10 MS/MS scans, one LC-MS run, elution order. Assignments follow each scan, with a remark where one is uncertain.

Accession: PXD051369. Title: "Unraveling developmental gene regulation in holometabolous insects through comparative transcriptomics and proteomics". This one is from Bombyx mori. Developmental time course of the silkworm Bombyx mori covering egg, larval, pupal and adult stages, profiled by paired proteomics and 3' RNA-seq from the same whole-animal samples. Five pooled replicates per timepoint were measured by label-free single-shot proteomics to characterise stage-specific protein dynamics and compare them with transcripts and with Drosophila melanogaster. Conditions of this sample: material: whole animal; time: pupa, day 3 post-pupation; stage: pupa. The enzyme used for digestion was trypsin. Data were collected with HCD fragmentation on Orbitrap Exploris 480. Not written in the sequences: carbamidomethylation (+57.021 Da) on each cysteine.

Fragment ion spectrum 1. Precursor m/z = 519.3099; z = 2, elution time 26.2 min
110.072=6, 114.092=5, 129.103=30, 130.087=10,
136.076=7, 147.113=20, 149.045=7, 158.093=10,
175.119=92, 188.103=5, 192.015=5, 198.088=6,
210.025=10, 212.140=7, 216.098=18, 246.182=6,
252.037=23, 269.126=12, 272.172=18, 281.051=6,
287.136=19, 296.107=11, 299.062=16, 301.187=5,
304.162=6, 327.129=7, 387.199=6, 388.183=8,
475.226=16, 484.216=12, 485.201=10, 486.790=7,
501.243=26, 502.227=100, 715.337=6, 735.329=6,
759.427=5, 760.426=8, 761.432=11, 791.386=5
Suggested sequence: LGNGPVAKPGK (confidence 60%)
Fragment matches:
ion	m/z
y(1)-H2O	129.103
y(1)	147.113
y(1)-NH3	130.087
y(3)	301.187

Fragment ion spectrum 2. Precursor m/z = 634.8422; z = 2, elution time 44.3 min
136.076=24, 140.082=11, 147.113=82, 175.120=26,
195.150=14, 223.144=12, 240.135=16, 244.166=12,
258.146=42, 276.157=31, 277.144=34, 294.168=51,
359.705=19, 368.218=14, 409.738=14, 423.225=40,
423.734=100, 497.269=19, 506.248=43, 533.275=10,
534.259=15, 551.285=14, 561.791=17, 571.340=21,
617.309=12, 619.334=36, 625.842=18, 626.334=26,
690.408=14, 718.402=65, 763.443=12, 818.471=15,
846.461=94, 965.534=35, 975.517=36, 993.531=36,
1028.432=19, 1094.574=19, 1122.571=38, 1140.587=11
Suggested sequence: HRPDLVQFEK (confidence 99%)
Modifications: none
Elemental formula: C57H89N17O16
Monoisotopic mass: 1267.6673 Da
Order not shown by the fragments: H1-R2, P3-D4
Fragment matches:
ion	m/z
b(7)^2	423.734
b(7)	846.461
y(1)	147.113
b(6)	718.402
b(2)	294.168
b(4)	506.248
y(2)-H2O	258.146
y(3)	423.225
b(9)	1122.571
b(5)	619.334
y(8)	975.517
b(8)	993.531
a(8)	965.534
b(2)-NH3	277.144
y(2)	276.157
parent-NH3^2	626.334
a(9)	1094.574
b(6)^2	359.705
b(8)^2	497.269
parent-H2O^2	625.842
b(9)^2	561.791
a(7)	818.471
y(4)-NH3	534.259
y(4)	551.285
a(6)	690.408
y(6)	763.443
y(4)-H2O	533.275

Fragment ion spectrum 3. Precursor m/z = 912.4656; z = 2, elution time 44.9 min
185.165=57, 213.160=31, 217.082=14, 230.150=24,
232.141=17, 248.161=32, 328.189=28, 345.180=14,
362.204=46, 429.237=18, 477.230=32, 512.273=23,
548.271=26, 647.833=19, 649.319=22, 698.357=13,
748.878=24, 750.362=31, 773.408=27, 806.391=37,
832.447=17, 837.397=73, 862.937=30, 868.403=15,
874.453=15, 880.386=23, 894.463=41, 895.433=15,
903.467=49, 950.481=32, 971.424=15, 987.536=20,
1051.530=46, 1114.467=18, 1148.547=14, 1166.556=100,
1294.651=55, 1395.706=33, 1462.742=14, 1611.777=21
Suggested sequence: VLDTTKDTLSTTADNTK (confidence 99%)
Modifications: none
Elemental formula: C75H130N20O32
Monoisotopic mass: 1822.9160 Da
Order not shown by the fragments: T16-K17
Fragment matches:
ion	m/z
y(11)	1166.556
y(8)	837.397
a(2)	185.165
y(12)	1294.651
parent-H2O^2	903.467
y(3)	362.204
y(10)	1051.530
y(15)^2	806.391
y(13)	1395.706
y(2)	248.161
y(9)	950.481
y(4)	477.230
b(2)	213.160
y(7)	750.362
y(16)^2	862.937
b(3)	328.189
b(7)	773.408
y(5)	548.271
y(14)^2	748.878
y(2)-H2O	230.150
b(5)-H2O	512.273
y(6)	649.319
y(15)	1611.777
b(9)	987.536
y(12)^2	647.833
b(4)	429.237
b(8)	874.453
b(14)	1462.742
y(3)-NH3	345.180
y(11)-H2O	1148.547
int DT	217.082
y(13)^2	698.357

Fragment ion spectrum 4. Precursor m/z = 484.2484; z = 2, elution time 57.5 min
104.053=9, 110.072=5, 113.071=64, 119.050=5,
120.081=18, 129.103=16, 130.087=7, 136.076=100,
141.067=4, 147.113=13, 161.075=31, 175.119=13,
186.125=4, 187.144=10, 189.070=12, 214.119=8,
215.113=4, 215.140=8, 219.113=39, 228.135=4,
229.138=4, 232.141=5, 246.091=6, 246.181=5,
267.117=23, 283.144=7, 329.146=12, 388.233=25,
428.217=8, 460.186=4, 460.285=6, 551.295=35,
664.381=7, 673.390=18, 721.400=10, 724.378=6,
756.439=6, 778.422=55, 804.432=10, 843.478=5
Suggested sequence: YMNVDVVK (confidence 95%)
Modifications: none
Elemental formula: C43H70N10O13S
Monoisotopic mass: 966.4845 Da
Order not shown by the fragments: N3-V4, D5-V6
Fragment matches:
ion	m/z
imm Y	136.076
a(2)	267.117
y(6)	673.390
y(1)-H2O	129.103
y(1)	147.113
int NVD	329.146
y(7)	804.432
imm M	104.053
int NVDV	428.217
y(1)-NH3	130.087
y(4)	460.285
y(2)	246.181
int MNVD	460.186
Probable second peptide in the scan: GMGGLYGVGR [z=2] - y(1) 175.119, b(2) 189.070, y(2) 232.141, b(3) 246.091, y(4) 388.233, y(5) 551.295, y(6) 664.381, y(7) 721.400, y(8) 778.422

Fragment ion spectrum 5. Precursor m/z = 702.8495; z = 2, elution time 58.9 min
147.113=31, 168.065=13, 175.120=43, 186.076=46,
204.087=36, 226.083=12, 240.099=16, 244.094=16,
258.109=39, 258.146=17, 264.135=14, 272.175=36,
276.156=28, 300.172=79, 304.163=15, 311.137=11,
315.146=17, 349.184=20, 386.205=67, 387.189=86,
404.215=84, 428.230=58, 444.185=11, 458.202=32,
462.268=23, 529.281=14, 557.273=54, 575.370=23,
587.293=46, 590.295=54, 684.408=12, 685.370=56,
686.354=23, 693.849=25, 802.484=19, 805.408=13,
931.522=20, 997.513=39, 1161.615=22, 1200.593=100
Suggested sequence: QDTEENIIISSR (confidence 90%)
Modifications: none
Elemental formula: C57H97N17O24
Monoisotopic mass: 1403.6892 Da
Order not shown by the fragments: Q1-D2, T3-E4, N6-I8
Fragment matches:
ion	m/z
y(1)	175.120
parent-H2O^2	693.849
y(4)	462.268
y(10)	1161.615
y(3)	349.184
y(8)	931.522
y(7)	802.484
b(2)	244.094
b(2)-H2O	226.083

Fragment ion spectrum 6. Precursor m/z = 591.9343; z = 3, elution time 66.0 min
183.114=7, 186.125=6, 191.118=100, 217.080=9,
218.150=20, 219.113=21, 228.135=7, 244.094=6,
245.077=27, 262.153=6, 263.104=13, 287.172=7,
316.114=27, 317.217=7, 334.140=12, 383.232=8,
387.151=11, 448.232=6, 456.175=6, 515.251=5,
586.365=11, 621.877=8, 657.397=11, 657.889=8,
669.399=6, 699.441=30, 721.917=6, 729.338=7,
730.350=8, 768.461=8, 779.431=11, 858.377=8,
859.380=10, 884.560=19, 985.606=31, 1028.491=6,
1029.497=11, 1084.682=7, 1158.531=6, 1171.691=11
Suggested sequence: LNEEMEGLESGHWSR (confidence 90%)
Modifications: none
Elemental formula: C74H112N22O27S
Monoisotopic mass: 1772.7788 Da
Order not shown by the fragments: L1-N2, E3-E6, G7-L8, S10-H12, S14-R15
Fragment matches:
ion	m/z
y(7)	858.377
y(6)	729.338
b(2)	228.135
y(9)	1028.491
y(2)	262.153
y(3)	448.232
Probable second peptide in the scan: AFDEAASVTGKPTALVAK [z=3] - y(2) 218.150, b(2) 219.113, y(3) 317.217, b(3) 334.140, y(7) 699.441, y(9) 884.560, y(10) 985.606, y(11) 1084.682

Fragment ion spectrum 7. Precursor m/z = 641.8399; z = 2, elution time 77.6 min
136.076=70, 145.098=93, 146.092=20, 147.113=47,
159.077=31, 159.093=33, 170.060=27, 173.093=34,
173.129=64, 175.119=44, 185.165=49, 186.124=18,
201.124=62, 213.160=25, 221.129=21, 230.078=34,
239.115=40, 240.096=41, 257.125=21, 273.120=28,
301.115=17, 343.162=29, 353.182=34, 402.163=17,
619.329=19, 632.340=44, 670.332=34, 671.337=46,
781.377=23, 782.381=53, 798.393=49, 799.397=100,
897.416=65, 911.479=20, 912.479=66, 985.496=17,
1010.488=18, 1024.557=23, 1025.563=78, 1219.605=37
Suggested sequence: LVTFADTLQM[Oxidation]K (confidence 55%)
Fragment matches:
ion	m/z
a(2)	185.165
y(1)	147.113
b(2)	213.160

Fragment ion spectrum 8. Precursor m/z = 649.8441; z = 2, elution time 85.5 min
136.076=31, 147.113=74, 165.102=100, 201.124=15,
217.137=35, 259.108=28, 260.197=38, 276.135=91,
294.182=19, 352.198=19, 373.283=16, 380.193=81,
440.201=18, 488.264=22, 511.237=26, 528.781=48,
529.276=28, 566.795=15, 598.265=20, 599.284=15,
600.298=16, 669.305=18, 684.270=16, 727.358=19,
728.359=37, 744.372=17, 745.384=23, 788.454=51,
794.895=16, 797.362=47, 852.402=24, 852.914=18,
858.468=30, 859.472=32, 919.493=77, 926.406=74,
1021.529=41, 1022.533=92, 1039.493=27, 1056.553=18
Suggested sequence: [Acetyl]-SLHMSAQELLK (confidence 99%)
Modifications: acetylation on the N-terminus
Elemental formula: C56H95N15O18S
Monoisotopic mass: 1297.6700 Da
Order not shown by the fragments: S1-L2
Fragment matches:
ion	m/z
b(3)	380.193
y(8)	919.493
y(1)	147.113
b(8)	926.406
y(7)	788.454
y(9)^2	528.781
b(7)	797.362
y(2)	260.197
b(9)	1039.493
b(4)	511.237
b(5)	598.265
a(3)	352.198
y(9)	1056.553
b(6)	669.305
y(3)	373.283

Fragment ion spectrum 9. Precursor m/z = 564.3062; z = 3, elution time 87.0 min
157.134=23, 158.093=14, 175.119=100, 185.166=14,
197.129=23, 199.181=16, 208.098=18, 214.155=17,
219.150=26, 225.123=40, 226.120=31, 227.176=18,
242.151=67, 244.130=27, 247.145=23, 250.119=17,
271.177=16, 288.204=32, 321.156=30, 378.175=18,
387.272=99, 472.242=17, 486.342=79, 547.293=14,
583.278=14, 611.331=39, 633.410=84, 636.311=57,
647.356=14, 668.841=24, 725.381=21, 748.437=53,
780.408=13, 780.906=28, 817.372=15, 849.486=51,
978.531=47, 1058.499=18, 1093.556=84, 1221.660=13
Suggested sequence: LQLDKDETDFVVLR (confidence 99%)
Modifications: none
Elemental formula: C75H123N19O25
Monoisotopic mass: 1689.8938 Da
Order not shown by the fragments: L1-Q2
Fragment matches:
ion	m/z
y(1)	175.119
y(3)	387.272
y(5)	633.410
y(9)	1093.556
y(4)	486.342
b(2)	242.151
y(6)	748.437
y(7)	849.486
y(8)	978.531
b(2)-NH3	225.123
y(10)^2	611.331
y(2)	288.204
y(13)-NH3^2	780.906
int DK	244.130
int FV-CO	219.150
y(11)^2	668.841
int FV	247.145
y(12)^2	725.381
b(9)	1058.499
b(8)^2	472.242
a(2)	214.155
y(2)-NH3	271.177
y(1)-NH3	158.093
y(10)	1221.660
y(13)-H2O^2	780.408

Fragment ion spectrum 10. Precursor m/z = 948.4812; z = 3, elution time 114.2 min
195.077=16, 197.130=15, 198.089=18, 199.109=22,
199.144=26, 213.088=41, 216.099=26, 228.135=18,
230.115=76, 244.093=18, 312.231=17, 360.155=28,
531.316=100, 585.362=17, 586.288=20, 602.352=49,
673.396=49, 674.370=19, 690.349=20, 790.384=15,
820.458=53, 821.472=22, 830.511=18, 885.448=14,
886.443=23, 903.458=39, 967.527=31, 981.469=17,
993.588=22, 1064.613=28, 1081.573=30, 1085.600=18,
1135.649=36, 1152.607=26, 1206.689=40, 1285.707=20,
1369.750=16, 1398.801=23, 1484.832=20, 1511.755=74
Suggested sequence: TQLNEFGIINTTPDFANFFAAPSSIK (confidence 90%)
Modifications: none
Elemental formula: C131H195N31O40
Monoisotopic mass: 2842.4178 Da
Order not shown by the fragments: T1-Q2, L3-E5, F6-G7, I9-T12, P13-F15, P22-K26
Fragment matches:
ion	m/z
y(5)	531.316
b(2)	230.115
y(14)	1511.755
y(8)	820.458
y(7)	673.396
y(6)	602.352
b(2)-NH3	213.088
b(8)	903.458
y(9)	967.527
y(10)	1081.573
int PDF	360.155
int NT	216.099
y(11)	1152.607
b(8)-NH3	886.443
int TP	199.109
b(5)	586.288
int NT-H2O	198.089
int NE	244.093
int LN	228.135
b(7)	790.384
b(8)-H2O	885.448